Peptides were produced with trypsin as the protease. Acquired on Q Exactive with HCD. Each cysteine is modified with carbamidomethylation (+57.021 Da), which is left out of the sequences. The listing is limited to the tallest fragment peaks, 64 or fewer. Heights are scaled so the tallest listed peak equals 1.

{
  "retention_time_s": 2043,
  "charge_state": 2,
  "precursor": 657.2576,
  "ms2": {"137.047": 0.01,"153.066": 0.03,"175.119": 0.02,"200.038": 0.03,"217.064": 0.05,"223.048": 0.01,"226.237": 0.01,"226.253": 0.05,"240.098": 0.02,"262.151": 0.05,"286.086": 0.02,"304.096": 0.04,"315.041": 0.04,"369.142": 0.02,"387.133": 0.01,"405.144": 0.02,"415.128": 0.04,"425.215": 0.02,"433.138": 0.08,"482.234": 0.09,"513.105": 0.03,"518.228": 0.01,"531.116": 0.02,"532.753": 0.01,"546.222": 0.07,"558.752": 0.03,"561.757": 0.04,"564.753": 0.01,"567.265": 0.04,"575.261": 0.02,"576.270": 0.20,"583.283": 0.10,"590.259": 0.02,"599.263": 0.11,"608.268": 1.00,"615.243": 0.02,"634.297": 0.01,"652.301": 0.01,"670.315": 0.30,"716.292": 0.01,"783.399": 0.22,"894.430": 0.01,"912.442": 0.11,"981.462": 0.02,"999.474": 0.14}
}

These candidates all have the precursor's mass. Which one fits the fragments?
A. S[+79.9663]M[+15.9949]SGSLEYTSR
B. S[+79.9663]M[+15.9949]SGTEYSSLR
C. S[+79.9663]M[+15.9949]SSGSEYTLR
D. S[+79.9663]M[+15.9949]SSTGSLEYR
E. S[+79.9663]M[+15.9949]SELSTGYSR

Best fit: E

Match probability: 99%
Peak assignments: y1 (175.119) | y2 (262.151) | y3 (425.215) | y4 (482.234) | y5 (583.283) | y6 (670.315) | y7 (783.399) | y8 (912.442) | y9 (999.474) | b2 (315.041) | b4 (531.116) | y6-H2O (652.301) | y8-H2O (894.430) | y9-H2O (981.462) | y10-H2O 2+ (564.753) | b2-H3PO4 (217.064) | b3-H3PO4 (304.096) | b4-H3PO4 (433.138) | b4-H2O (513.105) | b5-H3PO4 (546.222) | precursor-H3PO4 2+ (608.268)